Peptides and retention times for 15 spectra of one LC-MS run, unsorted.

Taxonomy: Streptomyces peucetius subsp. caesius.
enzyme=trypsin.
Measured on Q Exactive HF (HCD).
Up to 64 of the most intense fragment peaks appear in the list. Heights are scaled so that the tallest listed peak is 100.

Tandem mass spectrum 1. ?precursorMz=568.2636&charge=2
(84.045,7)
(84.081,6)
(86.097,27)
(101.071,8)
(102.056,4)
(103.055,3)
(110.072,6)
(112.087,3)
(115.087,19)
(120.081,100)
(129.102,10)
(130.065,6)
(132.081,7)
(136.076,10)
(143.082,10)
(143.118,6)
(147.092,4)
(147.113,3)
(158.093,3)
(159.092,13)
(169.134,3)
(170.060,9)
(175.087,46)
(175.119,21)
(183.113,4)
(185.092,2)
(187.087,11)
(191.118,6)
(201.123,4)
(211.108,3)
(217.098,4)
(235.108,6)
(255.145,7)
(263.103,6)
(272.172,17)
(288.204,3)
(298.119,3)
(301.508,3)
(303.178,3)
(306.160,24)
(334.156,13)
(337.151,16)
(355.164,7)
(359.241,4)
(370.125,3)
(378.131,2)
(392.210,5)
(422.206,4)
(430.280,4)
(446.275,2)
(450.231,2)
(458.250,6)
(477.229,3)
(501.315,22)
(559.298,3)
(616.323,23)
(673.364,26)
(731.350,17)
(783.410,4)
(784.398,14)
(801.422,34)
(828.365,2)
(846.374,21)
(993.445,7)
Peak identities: y1 175.119 | y2 272.172 | y3 458.250 | y4 559.298 | y5 616.323 | y6 731.350 | y7 846.374 | y8 993.445 | b2 143.082 | y1-NH3 158.093 | y2-NH3 255.145 | y7-H2O 828.365 | a2 115.087 | int(FDD) 378.131 | Imm-R-NH3 112.087 | Imm-F 120.081 | Imm-W 159.092
Top candidate: AAFDDGTWPR
Match confidence: confident
Apparently also in the isolation window: FWQGDAAALR/2 at m/z 567.79, with y2 288.204 | b2 334.156 | y3 359.241 | y4 430.280 | y5 501.315 | y7 673.364 | y8 801.422
RT (min): 39.7

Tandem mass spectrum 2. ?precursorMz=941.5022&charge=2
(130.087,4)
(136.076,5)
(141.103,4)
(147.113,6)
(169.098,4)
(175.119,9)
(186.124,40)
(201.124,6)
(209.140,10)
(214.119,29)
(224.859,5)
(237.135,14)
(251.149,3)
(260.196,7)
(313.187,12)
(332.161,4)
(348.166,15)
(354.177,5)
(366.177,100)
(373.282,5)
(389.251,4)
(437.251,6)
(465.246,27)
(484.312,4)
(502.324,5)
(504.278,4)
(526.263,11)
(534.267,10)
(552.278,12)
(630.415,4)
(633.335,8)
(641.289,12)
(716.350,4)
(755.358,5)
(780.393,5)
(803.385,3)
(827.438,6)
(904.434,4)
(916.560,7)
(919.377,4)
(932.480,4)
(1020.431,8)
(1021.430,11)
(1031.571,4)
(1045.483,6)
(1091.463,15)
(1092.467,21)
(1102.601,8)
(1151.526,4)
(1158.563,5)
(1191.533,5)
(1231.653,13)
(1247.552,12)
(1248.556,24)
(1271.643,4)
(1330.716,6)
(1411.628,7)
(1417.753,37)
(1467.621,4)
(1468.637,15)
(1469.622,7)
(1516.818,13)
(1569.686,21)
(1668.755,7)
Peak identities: y1 147.113 | y2 260.196 | y3 373.282 | y4 502.324 | y5 630.415 | y8 916.560 | y9 1031.571 | y10 1102.601 | y11 1231.653 | y12 1330.716 | y13 1417.753 | y14 1516.818 | y15++ 827.438 | b3 366.177 | b4 465.246 | b5 552.278 | b7 780.393 | b11 1151.526 | b14++ 755.358 | y1-NH3 130.087 | y4-H2O 484.312 | b3-H2O 348.166 | b5-H2O 534.267 | b6-H2O 633.335 | b15-NH3++ 803.385 | a2 201.124 | a4 437.251 | prec-H2O++ 932.480 | int(HV-CO) 209.140 | int(HV) 237.135 | int(LH) 251.149
Top candidate: DLHVSVEADNATKEILK
Match confidence: confident
Apparently also in the isolation window: NVVTGYGVATYDDYTSR/2 at m/z 940.94, with y1 175.119 | b2 214.119 | b3 313.187 | y4 526.263 | y5 641.289 | y7 919.377 | y8 1020.431 | y9 1091.463 | y11 1247.552
RT (min): 42.4

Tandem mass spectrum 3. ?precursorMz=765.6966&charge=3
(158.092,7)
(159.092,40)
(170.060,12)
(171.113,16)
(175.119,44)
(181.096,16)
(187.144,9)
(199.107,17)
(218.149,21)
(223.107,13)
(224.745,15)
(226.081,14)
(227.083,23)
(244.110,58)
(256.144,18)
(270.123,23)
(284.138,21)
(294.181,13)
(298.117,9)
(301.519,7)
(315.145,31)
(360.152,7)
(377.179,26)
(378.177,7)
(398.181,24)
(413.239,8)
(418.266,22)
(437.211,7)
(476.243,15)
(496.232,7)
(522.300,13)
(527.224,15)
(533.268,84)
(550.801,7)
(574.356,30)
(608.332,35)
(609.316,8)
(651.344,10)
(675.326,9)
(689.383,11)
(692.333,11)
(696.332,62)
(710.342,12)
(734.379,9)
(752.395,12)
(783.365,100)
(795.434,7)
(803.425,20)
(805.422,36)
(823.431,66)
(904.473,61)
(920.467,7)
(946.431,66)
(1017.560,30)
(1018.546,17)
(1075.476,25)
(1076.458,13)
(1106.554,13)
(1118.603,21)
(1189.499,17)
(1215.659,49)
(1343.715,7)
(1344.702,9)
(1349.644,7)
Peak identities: y1 175.119 | y3 377.179 | y4 476.243 | y5 533.268 | y6 696.332 | y7 783.365 | y8 946.431 | y9 1075.476 | y10 1189.499 | b5 522.300 | b6 651.344 | b7 752.395 | b8 823.431 | b9 920.467 | b10 1106.554 | b12 1349.644 | b12++ 675.326 | y1-NH3 158.092 | y3-NH3 360.152 | b7-H2O 734.379 | b8-H2O 805.422 | a2 187.144 | a8 795.434 | int(GL) 171.113 | int(PW-CO) 256.144 | int(PW) 284.138 | int(PWN) 398.181 | int(GLHE) 437.211 | int(PWNE) 527.224 | Imm-W 159.092
Top candidate: LTGLHETAPWNEYSYGVSDR
Match confidence: confident
RT (min): 46.0

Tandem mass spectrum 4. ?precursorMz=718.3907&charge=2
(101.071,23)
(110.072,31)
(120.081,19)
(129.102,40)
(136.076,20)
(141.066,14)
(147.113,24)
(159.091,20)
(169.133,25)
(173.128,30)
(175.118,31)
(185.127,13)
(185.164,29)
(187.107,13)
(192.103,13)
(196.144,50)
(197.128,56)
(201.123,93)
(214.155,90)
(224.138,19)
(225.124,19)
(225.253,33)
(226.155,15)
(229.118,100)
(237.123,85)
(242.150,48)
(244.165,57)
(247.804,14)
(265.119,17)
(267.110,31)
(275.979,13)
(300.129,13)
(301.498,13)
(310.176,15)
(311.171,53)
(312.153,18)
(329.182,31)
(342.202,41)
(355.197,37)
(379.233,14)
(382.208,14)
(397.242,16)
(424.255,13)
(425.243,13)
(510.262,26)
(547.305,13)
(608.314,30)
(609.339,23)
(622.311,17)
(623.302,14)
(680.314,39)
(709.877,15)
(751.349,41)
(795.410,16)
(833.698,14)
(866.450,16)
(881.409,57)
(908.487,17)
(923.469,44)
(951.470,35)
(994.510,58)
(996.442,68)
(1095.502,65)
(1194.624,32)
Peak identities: y1 147.113 | y2 244.165 | y4 510.262 | y5 609.339 | y6 795.410 | y7 866.450 | y8 923.469 | y9 994.510 | y11 1194.624 | b2 242.150 | b3 329.182 | y1-H2O 129.102 | y2-H2O 226.155 | y3-H2O 355.197 | b2-H2O 224.138 | b2-NH3 225.124 | b3-H2O 311.171 | b3-NH3 312.153 | b4-H2O 424.255 | b4-NH3 425.243 | a1 101.071 | a2 214.155 | prec-NH3++ 709.877 | Imm-H 110.072 | Imm-W 159.091
Top candidate: QLSIAGAWVHEPK
Match confidence: confident
RT (min): 44.5

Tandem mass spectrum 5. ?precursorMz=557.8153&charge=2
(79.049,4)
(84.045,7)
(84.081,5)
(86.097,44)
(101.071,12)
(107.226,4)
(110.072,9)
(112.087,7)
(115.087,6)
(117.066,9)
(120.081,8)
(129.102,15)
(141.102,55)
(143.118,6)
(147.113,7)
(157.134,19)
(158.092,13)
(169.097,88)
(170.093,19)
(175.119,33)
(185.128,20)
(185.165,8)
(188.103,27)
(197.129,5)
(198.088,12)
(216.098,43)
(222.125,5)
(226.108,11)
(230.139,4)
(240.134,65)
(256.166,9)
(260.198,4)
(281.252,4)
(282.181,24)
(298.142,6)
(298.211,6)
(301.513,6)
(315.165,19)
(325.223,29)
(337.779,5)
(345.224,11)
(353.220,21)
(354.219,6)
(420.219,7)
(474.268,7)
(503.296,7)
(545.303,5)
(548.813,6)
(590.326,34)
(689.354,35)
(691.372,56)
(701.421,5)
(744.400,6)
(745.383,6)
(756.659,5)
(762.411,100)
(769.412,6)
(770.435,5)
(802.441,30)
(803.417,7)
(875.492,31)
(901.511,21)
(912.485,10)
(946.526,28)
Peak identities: y1 175.119 | y4 420.219 | y6 590.326 | y7 691.372 | y8 762.411 | y9 875.492 | y10 946.526 | b2 169.097 | b3 240.134 | b4 353.220 | y1-NH3 158.092 | y8-H2O 744.400 | y8-NH3 745.383 | b3-H2O 222.125 | a2 141.102 | a4 325.223 | prec-H2O++ 548.813 | int(AI-CO) 157.134 | int(AI) 185.128 | int(AIA) 256.166 | int(PAI) 282.181 | Imm-L/I 86.097 | Imm-R-NH3 112.087
Top candidate: APAIATGLASSR
Match confidence: confident
RT (min): 32.2

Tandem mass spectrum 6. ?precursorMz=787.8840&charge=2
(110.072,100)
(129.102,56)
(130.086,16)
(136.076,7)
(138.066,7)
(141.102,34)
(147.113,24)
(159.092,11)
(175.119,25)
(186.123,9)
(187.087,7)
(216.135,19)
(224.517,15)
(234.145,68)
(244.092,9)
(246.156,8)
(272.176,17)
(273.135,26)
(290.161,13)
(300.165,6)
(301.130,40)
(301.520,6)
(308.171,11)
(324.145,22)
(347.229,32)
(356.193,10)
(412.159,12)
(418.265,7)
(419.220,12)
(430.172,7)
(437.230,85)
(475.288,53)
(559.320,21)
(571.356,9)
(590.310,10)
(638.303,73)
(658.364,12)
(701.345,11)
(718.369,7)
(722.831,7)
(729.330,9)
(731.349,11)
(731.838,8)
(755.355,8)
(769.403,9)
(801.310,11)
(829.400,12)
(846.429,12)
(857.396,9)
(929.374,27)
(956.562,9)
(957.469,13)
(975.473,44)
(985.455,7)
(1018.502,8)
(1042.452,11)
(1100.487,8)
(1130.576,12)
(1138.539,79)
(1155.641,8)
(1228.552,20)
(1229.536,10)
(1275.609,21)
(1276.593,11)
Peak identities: y1 147.113 | y2 234.145 | y3 347.229 | y4 418.265 | y5 475.288 | y6 590.310 | y7 718.369 | y8 846.429 | y9 975.473 | y10 1138.539 | y11 1275.609 | y11++ 638.303 | y12++ 731.349 | b2 300.165 | b3 437.230 | b5 729.330 | b6 857.396 | b7 985.455 | b8 1100.487 | b10 1228.552 | y1-H2O 129.102 | y1-NH3 130.086 | y2-H2O 216.135 | y7-NH3 701.345 | y8-NH3 829.400 | y9-H2O 957.469 | y12-NH3++ 722.831 | b3-H2O 419.220 | a2 272.176 | int(QD) 244.092 | int(HY-CO) 273.135 | int(HY) 301.130 | int(WH) 324.145 | int(HYE-H2O) 412.159 | int(HYE) 430.172 | Imm-H 110.072 | Imm-Y 136.076 | Imm-W 159.092
Top candidate: LWHYEQQDGALSK
Match confidence: confident
RT (min): 33.6

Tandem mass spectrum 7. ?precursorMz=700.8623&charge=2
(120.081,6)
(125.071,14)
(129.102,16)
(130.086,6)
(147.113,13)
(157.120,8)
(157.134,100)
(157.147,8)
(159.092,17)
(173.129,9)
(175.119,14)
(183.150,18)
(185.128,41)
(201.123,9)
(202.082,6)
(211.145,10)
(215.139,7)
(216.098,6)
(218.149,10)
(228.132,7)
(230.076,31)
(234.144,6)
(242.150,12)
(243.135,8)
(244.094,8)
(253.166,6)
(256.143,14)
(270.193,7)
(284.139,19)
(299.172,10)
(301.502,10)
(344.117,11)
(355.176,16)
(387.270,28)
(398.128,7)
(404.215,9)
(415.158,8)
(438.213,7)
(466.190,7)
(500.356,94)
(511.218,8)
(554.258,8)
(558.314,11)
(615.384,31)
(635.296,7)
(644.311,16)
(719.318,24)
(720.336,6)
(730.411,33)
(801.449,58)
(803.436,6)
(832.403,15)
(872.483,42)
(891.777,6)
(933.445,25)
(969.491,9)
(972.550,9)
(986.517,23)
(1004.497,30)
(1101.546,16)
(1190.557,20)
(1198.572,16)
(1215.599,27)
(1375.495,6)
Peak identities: y1 147.113 | y2 218.149 | y4 404.215 | y7 719.318 | y8 832.403 | y9 933.445 | y10 1004.497 | y11 1190.557 | y12++ 644.311 | b2 211.145 | y1-H2O 129.102 | y1-NH3 130.086 | y2-NH3 201.123 | a2 183.150 | int(PWA) 355.176 | Imm-W 159.092
Top candidate: IPWATLGEEGEAK
Match confidence: probable
RT (min): 46.1

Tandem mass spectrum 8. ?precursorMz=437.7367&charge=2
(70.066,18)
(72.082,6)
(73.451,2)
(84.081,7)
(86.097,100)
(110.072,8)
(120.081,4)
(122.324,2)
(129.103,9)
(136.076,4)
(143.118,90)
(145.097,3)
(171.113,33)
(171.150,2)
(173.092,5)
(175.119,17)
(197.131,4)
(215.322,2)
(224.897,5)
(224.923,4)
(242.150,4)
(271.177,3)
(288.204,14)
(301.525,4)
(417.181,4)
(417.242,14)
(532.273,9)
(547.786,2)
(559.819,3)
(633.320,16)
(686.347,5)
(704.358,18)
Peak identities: y1 175.119 | y2 288.204 | y3 417.242 | y4 532.273 | y5 633.320 | y6 704.358 | b2 171.113 | b3 242.150 | y2-NH3 271.177 | y6-H2O 686.347 | a2 143.118 | int(AT-CO) 145.097 | int(AT) 173.092 | Imm-L/I 86.097
Top candidate: GLATDEIR
Match confidence: confident
RT (min): 27.5

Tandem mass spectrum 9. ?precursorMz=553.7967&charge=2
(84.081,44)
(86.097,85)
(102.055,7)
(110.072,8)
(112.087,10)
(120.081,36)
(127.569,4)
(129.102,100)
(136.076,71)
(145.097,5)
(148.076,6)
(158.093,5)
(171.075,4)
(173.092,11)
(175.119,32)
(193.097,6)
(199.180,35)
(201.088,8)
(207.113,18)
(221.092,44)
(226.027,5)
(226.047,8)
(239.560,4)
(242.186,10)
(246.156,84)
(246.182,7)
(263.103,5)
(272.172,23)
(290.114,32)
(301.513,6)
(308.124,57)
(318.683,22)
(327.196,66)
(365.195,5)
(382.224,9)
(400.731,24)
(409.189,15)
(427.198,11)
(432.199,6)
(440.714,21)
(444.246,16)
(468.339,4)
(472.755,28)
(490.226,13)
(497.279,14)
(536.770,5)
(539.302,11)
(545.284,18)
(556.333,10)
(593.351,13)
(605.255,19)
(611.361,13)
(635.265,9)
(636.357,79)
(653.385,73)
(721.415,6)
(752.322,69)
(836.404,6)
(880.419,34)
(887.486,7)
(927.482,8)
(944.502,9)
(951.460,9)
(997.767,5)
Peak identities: y1 175.119 | y2 246.156 | y4 490.226 | y5 605.255 | y6 752.322 | y7 880.419 | y7++ 440.714 | y1-NH3 158.093 | y7-NH3++ 432.199 | b6-NH3++ 365.195 | a2 199.180 | prec-NH3++ 545.284 | Imm-K-NH3 84.081 | Imm-L/I 86.097 | Imm-E 102.055 | Imm-R-NH3 112.087 | Imm-F 120.081
Top candidate: ILKFDEDAR
Match confidence: confident
RT (min): 30.8

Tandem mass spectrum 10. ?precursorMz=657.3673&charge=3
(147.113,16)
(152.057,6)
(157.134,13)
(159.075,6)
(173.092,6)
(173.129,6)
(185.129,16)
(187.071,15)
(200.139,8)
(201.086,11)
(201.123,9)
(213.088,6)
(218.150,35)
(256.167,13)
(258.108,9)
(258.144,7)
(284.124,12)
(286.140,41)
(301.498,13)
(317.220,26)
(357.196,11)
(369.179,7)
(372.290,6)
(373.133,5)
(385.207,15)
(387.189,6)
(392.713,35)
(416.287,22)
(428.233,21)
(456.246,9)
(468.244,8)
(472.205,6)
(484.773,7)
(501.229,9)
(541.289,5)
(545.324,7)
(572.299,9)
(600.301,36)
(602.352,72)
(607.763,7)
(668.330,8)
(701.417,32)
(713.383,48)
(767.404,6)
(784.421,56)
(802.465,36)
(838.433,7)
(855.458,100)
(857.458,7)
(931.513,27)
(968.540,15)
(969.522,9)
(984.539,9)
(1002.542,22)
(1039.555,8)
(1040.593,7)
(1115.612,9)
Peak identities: y1 147.113 | y2 218.150 | y3 317.220 | y4 416.287 | y5 545.324 | y6 602.352 | y7 701.417 | y8 802.465 | y9 931.513 | y10 1002.542 | b5 501.229 | b6 600.301 | b7 713.383 | b7++ 357.196 | b8 784.421 | b8++ 392.713 | b9 855.458 | b9++ 428.233 | b10 968.540 | b10++ 484.773 | y2-H2O 200.139 | y2-NH3 201.123 | y10-H2O 984.539 | b8-NH3 767.404 | b9-NH3 838.433 | int(LA-CO) 157.134 | int(DA-CO) 159.075 | int(AE-CO) 173.092 | int(LA) 185.129 | int(DA) 187.071 | int(AE) 201.086 | int(LAA) 256.167 | int(ADA) 258.108 | int(TVG) 258.144 | int(DAV) 286.140 | int(DADA) 373.133 | int(ALAE) 385.207 | int(ETVG) 387.189
Top candidate: KDADAVLAALAETVGEVVAK
Match confidence: confident
RT (min): 67.5

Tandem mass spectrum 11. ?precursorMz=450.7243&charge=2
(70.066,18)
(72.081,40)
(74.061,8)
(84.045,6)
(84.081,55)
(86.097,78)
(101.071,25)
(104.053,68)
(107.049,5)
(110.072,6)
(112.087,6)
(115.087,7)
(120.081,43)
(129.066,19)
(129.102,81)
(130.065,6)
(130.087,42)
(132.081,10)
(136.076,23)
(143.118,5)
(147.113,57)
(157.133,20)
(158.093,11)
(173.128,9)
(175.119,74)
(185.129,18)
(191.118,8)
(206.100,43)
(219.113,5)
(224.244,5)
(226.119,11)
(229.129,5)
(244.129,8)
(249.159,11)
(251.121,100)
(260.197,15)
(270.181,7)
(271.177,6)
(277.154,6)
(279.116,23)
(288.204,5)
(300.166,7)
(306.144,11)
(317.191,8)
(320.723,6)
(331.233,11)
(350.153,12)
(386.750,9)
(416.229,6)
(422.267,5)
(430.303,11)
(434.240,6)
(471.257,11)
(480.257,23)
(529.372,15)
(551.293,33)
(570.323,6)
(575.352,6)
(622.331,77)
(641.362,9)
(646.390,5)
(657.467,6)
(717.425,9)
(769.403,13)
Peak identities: y1 175.119 | y3 317.191 | y4 480.257 | y5 551.293 | y6 622.331 | y7 769.403 | b2 279.116 | b3 350.153 | y1-NH3 158.093 | y2-NH3 229.129 | y3-NH3 300.166 | a2 251.121 | int(AAY) 306.144 | Imm-M 104.053 | Imm-R-NH3 112.087 | Imm-F 120.081 | Imm-Y 136.076
Top candidate: MFAAYAAR
Match confidence: confident
RT (min): 32.4

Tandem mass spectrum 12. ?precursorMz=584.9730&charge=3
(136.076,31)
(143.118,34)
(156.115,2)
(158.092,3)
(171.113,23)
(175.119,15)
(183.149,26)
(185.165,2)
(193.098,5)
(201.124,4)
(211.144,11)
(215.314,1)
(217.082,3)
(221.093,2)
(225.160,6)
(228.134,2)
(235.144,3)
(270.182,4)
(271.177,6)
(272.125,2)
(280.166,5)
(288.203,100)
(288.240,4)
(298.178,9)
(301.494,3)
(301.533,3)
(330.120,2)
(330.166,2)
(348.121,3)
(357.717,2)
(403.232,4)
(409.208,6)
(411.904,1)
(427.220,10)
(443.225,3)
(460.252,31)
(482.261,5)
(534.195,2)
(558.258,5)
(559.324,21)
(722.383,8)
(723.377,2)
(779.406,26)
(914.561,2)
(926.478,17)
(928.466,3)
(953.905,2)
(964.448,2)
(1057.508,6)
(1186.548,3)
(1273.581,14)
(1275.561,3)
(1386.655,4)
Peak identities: y1 175.119 | y2 288.203 | y3 403.232 | y4 460.252 | y5 559.324 | y5++ 280.166 | y6 722.383 | y7 779.406 | y8 926.478 | y9 1057.508 | y10 1186.548 | y11 1273.581 | y12 1386.655 | b2 171.113 | b3 270.182 | y1-NH3 158.092 | y2-NH3 271.177 | y4-NH3 443.225 | a2 143.118 | int(PL-CO) 183.149 | int(GY-CO) 193.098 | int(LS) 201.124 | int(PL) 211.144 | int(SE) 217.082 | int(GY) 221.093 | int(VGD) 272.125 | int(PLS) 298.178 | int(LSE) 330.166 | int(SEM) 348.121 | int(PLSE) 427.220 | int(PLSEM) 558.258 | Imm-Y 136.076
Top candidate: GLVPLSEMFGYVGDLR
Match confidence: confident
RT (min): 66.9

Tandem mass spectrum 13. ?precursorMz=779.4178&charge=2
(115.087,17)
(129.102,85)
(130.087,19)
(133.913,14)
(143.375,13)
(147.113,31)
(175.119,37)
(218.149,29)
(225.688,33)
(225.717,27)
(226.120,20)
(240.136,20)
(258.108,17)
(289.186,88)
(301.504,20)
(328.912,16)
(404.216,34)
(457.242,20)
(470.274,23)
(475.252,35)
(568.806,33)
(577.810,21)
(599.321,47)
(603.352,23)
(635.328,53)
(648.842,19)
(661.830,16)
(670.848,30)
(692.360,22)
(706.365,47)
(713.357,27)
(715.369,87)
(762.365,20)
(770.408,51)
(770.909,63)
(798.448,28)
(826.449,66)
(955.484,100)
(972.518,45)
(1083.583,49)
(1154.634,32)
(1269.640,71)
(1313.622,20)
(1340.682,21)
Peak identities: y1 147.113 | y2 218.149 | y3 289.186 | y4 404.216 | y5 475.252 | y6 603.352 | b4 470.274 | b5 599.321 | b7 713.357 | b8 826.449 | b9 955.484 | b10 1083.583 | b11 1154.634 | b11++ 577.810 | b12 1269.640 | b12++ 635.328 | b13 1340.682 | b13++ 670.848 | b14++ 706.365 | y1-H2O 129.102 | y1-NH3 130.087 | y5-H2O 457.242 | y7-NH3 715.369 | y14-H2O++ 692.360 | b11-H2O++ 568.806 | b13-H2O++ 661.830 | a8 798.448 | prec-H2O++ 770.408 | prec-NH3++ 770.909 | int(ADA) 258.108
Top candidate: REAIEGGIEKADAAK
Match confidence: confident
RT (min): 22.9

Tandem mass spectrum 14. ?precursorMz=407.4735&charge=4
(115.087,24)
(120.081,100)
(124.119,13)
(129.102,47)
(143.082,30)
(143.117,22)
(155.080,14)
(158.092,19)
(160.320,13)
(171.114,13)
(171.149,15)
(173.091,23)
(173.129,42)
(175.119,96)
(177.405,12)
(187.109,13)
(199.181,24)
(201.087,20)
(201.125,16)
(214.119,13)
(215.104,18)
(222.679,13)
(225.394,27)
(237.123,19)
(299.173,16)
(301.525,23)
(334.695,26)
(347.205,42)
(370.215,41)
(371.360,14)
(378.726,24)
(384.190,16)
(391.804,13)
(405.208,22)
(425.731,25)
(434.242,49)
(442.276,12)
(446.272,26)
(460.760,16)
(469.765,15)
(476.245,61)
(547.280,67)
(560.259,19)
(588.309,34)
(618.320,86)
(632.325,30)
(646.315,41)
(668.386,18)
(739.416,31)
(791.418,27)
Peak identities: y1 175.119 | y3 405.208 | y4 476.245 | y5 547.280 | y6 618.320 | b6++ 299.173 | b7 668.386 | b7++ 334.695 | b8 739.416 | b8++ 370.215 | b9++ 434.242 | b10++ 469.765 | y1-NH3 158.092 | b9-NH3++ 425.731 | b10-H2O++ 460.760 | int(AA-CO) 115.087 | int(AA) 143.082 | int(PG) 155.080 | int(AT) 173.091 | int(AAA) 214.119 | int(PGSAA) 384.190
Top candidate: KRPGSAAAQAAAAATER
Match confidence: confident
RT (min): 22.2

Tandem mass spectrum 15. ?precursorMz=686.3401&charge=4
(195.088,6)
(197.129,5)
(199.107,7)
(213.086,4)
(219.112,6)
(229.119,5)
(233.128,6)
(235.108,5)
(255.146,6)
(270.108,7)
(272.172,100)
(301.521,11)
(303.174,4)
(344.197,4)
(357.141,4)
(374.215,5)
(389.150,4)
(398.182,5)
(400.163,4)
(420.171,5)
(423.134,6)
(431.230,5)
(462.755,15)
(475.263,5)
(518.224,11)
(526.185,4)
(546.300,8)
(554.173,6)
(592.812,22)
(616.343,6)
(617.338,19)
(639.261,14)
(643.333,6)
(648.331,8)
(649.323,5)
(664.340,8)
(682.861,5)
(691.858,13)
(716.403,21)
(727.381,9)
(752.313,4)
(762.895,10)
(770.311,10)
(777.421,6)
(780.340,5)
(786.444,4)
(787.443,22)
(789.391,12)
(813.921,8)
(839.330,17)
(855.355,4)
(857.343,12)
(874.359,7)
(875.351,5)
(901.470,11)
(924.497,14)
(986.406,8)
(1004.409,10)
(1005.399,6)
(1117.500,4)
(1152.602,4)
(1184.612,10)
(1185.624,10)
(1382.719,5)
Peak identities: y2 303.174 | y4 475.263 | y5 546.300 | y6 617.338 | y7 716.403 | y8 787.443 | y9 924.497 | y9++ 462.755 | y11 1184.612 | y11++ 592.812 | y12++ 643.333 | y13 1382.719 | y13++ 691.858 | y14++ 727.381 | y15++ 762.895 | b2 195.088 | b5 526.185 | b6 639.261 | b7 770.311 | b8 857.343 | b9 1004.409 | b10 1117.500 | y13-H2O++ 682.861 | b7-H2O 752.313 | b8-H2O 839.330 | b8-H2O++ 420.171 | b9-H2O 986.406 | int(PT) 199.107 | int(DL) 229.119 | int(SF) 235.108 | int(PYH) 398.182 | y11 13C 1185.624
Top candidate: GHTDDLMSFLTAAPTPYHAVAAATQR
Match confidence: confident
Apparently also in the isolation window: VNQIGSLTETLDAVELAQR/3 at m/z 686.37, with y3 374.215 | y5 616.343 | y7 786.444 | y8 901.470
RT (min): 61.8